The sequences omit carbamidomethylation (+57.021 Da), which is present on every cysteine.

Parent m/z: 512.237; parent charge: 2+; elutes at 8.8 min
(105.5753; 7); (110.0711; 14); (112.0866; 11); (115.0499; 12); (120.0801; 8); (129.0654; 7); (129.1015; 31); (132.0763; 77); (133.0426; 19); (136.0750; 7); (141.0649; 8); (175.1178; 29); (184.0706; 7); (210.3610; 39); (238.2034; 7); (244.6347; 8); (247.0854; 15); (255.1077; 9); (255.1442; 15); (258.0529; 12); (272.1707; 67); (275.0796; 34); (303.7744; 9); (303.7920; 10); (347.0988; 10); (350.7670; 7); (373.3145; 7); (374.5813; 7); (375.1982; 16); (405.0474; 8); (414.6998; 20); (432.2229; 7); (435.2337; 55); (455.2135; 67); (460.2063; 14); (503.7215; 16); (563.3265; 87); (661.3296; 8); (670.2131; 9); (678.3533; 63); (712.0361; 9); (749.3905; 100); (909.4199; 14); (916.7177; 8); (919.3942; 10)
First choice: NCADKYPR
P(correct): 0.99
Chemical formula: C42H66N14O14S; Theoretical neutral mass: 1022.4604 Da; Backbone bonds with an ion: 7 of 7; Measured neutral mass: 1022.459 Da; Peptide ends: one end was not made by the enzyme; Residues the ladder does not order: none
What each peak is: 175.1178 -> y1+, 272.1707 -> y2+, 435.2337 -> y3+, 563.3265 -> y4+, 678.3533 -> y5+, 749.3905 -> y6+, 375.1982 -> y6++, 909.4199 -> y7+, 455.2135 -> y7++, 275.0796 -> b2+, 255.1442 -> y2-NH3+, 661.3296 -> y5-NH3+, 258.0529 -> b2-NH3+, 247.0854 -> a2+, 503.7215 -> precursor-NH3++, 347.0988 -> internal-CAD, 112.0866 -> immonium R-NH3, 133.0426 -> immonium C(cam), 136.0750 -> immonium Y

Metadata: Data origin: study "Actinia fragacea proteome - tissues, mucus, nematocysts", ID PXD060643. The sample derives from Actinia fragacea. Sample details: extract: SDT buffer protein extract, trypsin digest. The digesting enzyme was trypsin. The fragmentation method was HCD, and the measurements were made on Q Exactive HF.